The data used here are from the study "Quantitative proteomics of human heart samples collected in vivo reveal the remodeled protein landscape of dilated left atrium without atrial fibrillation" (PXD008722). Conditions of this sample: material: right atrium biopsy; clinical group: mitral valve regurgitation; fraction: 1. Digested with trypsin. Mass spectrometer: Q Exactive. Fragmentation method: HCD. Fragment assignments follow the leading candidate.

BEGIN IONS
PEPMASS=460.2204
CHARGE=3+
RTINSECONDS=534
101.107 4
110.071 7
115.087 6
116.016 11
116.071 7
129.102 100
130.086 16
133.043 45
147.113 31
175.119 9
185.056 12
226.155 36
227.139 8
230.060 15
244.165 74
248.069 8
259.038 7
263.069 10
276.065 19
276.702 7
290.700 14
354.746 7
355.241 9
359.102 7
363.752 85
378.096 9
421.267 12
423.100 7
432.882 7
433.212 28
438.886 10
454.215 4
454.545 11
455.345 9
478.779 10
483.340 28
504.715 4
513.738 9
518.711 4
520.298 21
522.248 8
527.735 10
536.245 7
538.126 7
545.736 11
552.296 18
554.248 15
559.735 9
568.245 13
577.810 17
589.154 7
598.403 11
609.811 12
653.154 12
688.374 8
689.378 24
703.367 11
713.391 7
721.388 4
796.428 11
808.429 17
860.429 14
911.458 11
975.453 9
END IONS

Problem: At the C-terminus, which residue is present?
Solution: K (lysine).

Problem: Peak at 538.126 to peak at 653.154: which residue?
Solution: The residue matching the gap of 115.028 is aspartate (D), residue mass 115.027.

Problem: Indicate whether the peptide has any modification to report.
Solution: Yes, it has carbamidomethylation on C1 and oxidation on M3.

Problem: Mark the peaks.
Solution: y1 (147.11); y2 (244.17); y5 (598.40); y6++ (363.75); y7++ (421.27); y8++ (478.78); y9++ (552.30); y10++ (609.81); b2 (276.07); b3 (423.10); b4 (538.13); b5 (653.15); b8++ (518.71); b9++ (568.25); y1-H2O (129.10); y1-NH3 (130.09); y2-H2O (226.16); y2-NH3 (227.14); y6-NH3++ (355.24); y9-CH4SO++ (520.30); y10-CH4SO++ (577.81); b3-CH4SO (359.10); b5-CH4SO (589.15); b9-NH3++ (559.74); a1 (133.04); a2 (248.07); prec-CH4SO+++ (438.89); prec-H2O+++ (454.22); prec-NH3+++ (454.55); int(DM(ox)) (263.07); int(DM(ox)D) (378.10); int(KRVV) (483.34); immonium K (101.11)

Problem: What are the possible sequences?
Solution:
* C(cam)DM(ox)DDKRVVPK 99%

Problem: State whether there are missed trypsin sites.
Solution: It contains 2, located after K6 and R7.